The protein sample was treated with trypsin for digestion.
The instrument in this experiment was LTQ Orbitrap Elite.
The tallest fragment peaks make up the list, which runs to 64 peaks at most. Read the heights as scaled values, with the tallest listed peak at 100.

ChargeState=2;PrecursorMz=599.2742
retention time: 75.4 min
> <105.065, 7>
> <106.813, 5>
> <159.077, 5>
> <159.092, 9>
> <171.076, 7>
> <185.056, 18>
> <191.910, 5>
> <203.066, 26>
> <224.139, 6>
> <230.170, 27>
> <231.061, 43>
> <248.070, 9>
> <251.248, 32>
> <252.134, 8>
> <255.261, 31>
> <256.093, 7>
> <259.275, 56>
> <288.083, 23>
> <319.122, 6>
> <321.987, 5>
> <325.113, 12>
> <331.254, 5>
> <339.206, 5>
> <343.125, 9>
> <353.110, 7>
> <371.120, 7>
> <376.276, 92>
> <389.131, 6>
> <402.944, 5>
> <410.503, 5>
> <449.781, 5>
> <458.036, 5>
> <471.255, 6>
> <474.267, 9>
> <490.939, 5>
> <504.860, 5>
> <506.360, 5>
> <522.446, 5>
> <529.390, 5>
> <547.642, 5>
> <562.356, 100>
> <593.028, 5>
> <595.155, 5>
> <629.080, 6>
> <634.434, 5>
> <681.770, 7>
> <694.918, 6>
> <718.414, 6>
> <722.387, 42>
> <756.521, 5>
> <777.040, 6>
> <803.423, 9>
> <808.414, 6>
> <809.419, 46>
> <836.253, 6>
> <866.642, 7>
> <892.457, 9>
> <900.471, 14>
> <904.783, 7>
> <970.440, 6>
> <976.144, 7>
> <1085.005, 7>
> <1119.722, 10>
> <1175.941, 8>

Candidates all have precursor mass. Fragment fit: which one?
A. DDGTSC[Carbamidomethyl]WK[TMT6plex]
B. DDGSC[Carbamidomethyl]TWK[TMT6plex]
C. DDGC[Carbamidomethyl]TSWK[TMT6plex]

Final answer: A, DDGTSC[Carbamidomethyl]WK[TMT6plex].

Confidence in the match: 99%
Marked peaks:
376.276: y1
562.356: y2
722.387: y3
809.419: y4
231.061: b2
288.083: b3
389.131: b4
892.457: y5-18
371.120: b4-18
203.066: a2
159.077: int GT
248.070: int SC[Carbamidomethyl]
159.092: W immonium
230.170: tag ion